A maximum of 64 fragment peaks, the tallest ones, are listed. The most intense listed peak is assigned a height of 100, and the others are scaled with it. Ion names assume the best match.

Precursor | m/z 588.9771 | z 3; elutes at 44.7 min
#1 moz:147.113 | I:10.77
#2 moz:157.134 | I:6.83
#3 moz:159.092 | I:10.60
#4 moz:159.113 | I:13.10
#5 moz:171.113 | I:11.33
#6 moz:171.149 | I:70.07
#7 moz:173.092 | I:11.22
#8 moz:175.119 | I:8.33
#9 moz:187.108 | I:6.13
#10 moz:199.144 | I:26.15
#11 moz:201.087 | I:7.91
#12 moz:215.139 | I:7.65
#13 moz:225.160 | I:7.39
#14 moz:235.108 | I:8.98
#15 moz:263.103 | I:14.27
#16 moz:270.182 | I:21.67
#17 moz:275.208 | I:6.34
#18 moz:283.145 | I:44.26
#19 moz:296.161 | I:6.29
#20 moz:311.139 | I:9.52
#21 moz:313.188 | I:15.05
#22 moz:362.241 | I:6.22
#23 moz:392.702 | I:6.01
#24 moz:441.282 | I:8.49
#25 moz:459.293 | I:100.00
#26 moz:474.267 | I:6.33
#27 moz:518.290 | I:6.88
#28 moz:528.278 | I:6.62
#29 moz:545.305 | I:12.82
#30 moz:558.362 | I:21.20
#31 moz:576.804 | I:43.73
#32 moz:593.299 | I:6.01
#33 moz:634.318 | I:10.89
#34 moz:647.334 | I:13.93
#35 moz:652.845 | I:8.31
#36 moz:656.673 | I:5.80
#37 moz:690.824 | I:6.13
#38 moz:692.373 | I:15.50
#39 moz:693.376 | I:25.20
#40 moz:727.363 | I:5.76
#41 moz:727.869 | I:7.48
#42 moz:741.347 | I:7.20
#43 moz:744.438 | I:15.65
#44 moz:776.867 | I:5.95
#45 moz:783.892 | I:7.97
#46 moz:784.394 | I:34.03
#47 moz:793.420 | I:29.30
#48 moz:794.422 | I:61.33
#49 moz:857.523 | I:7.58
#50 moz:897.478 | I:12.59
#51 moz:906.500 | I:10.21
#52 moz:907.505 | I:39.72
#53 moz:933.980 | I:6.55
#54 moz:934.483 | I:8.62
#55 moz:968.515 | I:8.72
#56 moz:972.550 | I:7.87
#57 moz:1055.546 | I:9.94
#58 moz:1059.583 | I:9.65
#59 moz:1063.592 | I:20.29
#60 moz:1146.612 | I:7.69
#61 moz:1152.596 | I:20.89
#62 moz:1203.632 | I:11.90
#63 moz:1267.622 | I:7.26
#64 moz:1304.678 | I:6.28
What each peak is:
* 147.113 = y1
* 159.092 = Imm-W
* 171.149 = a2
* 199.144 = b2
* 275.208 = y2
* 313.188 = internal-PSK
* 362.241 = y3
* 441.282 = y4-H2O
* 459.293 = y4
* 558.362 = y5
* 652.845 = y12²⁺
* 744.438 = y6
* 783.892 = y14²⁺
* 857.523 = y7
* 972.550 = y8
* 1059.583 = y9
* 1146.612 = y10
* 1203.632 = y11
* 1304.678 = y12
Ranking:
- VVFDTGSSN[+0.9840]LWVPSKK [99%]
Modified residues: deamidation on N9
Formula: C81H125N19O25
Monoisotopic mass: 1763.9094 Da
Precursor error: +0.0 ppm
Explained intensity: 36%
Bond coverage: 13 of 15
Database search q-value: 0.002
Order not fixed by the main ion series: F3-D4

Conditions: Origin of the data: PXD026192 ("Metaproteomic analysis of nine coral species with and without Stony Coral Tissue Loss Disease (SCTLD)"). Sample details: organism: Dichocoenia stokesii; material: coral nubbin (tissue with skeleton). Proteolytic enzyme: trypsin. The instrument in this experiment was Orbitrap Fusion Lumos.